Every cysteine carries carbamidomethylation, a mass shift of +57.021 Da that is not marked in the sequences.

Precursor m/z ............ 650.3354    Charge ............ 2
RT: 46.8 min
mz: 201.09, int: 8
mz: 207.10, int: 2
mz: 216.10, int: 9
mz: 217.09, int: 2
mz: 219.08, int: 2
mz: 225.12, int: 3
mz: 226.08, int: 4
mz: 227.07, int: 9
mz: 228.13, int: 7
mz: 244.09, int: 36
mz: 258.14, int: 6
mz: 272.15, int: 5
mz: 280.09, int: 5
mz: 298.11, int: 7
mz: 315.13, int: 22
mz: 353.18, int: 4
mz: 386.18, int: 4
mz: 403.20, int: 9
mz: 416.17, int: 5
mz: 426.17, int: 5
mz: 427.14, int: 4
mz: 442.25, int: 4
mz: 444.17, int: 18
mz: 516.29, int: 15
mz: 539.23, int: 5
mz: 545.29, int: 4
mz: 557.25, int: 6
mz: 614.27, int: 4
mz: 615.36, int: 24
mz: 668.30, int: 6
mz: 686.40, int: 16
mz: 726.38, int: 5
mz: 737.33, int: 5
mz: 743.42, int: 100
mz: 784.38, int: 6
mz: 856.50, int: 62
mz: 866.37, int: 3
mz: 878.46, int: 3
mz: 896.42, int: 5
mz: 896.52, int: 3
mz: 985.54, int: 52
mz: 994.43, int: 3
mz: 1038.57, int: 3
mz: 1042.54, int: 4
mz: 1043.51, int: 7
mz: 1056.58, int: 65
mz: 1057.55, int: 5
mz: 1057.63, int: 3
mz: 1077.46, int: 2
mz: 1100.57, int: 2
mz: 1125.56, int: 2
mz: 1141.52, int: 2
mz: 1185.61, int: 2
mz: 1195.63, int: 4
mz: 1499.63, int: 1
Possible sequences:
1. NEAELGAVLNNR, 99%
Molecular formula: C53H90N18O20 | Calculated monoisotopic mass: 1298.6579 Da | Precursor mass error: -1.3 ppm | Intensity explained: 83% | Observed mass: 1298.656 Da | Stretches of unproven order: none
Fragment ions: 201.09 internal EA, 216.10 a2, 226.08 b2-H2O, 227.07 b2-NH3, 228.13 internal LN, 244.09 b2, 298.11 b3-NH3, 315.13 b3, 386.18 y3-NH3, 403.20 y3, 427.14 b4-NH3, 444.17 b4, 516.29 y4, 557.25 b5, 614.27 b6, 615.36 y5, 668.30 b7-NH3, 686.40 y6, 726.38 y7-NH3, 743.42 y7, 784.38 b8, 856.50 y8, 985.54 y9, 1038.57 y10-H2O, 1056.58 y10, 1125.56 b11, 1185.61 y11

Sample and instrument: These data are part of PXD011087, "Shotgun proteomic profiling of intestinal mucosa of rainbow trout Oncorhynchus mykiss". organism=Oncorhynchus mykiss. Rainbow trout were bath-exposed to Yersinia ruckeri biotype 1 (CSF007-82) or biotype 2 (A7959-11), or mock-exposed to sterile broth, and the posterior intestinal mucosa was sampled to profile proteome changes. Pools of three fish form three biological replicates per group; these runs are the information-dependent acquisition runs at 3 days post exposure. Conditions of this sample: material: posterior intestinal mucosa; treatment: Yersinia ruckeri biotype 1 (CSF007-82) bath exposure; time: 3 days post exposure; extract: FASP tryptic digest. The digesting enzyme was trypsin. The spectra were recorded on TripleTOF 5600.